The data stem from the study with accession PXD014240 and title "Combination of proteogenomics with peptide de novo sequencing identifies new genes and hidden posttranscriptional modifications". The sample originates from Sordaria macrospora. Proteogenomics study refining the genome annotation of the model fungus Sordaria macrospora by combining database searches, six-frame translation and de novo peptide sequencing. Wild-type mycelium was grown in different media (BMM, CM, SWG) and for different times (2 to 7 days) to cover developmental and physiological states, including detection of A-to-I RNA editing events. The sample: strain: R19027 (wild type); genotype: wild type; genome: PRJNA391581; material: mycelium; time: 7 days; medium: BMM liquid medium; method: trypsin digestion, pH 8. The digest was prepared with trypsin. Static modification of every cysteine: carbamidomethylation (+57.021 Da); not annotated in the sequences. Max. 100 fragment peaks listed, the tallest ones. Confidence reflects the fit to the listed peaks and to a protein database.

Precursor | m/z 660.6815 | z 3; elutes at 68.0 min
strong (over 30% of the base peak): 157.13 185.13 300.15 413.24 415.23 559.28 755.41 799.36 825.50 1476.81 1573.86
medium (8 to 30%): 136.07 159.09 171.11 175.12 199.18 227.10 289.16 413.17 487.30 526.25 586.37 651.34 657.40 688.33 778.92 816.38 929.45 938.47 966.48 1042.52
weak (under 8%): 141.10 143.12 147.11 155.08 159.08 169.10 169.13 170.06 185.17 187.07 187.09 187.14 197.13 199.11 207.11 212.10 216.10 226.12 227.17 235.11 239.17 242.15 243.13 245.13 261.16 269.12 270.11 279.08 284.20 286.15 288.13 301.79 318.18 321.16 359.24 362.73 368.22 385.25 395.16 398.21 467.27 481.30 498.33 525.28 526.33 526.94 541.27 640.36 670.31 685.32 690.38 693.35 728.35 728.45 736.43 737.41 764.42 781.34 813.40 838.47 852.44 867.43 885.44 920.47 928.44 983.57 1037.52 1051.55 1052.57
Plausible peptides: {"IGELLPEGELLQEGSPGNK": 0.99}
Elemental formula: C86H142N22O31
Monoisotopic mass: 1979.0211 Da
Explained intensity: 33%
Backbone bonds with an ion: 13 of 18
Precursor neutral mass: 1979.023 Da
Residues the ladder does not order: I1-G2, P6-E9, G14-S15
Peak identities: y1 (147.11), y2 (261.16), y3 (318.18), y4 (415.23), y6 (559.28), y7 (688.33), y8 (816.38), b2 (171.11), b3 (300.15), b4 (413.24), b5 (526.33), b9 (938.47), b10 (1051.55), y4-NH3 (398.21), y6-H2O (541.27), y7-H2O (670.31), y8-NH3 (799.36), b9-H2O (920.47), a2 (143.12), a4 (385.25), a5 (498.33), internal PGN (269.12), internal PEGE (413.17), internal PEGEL (526.25)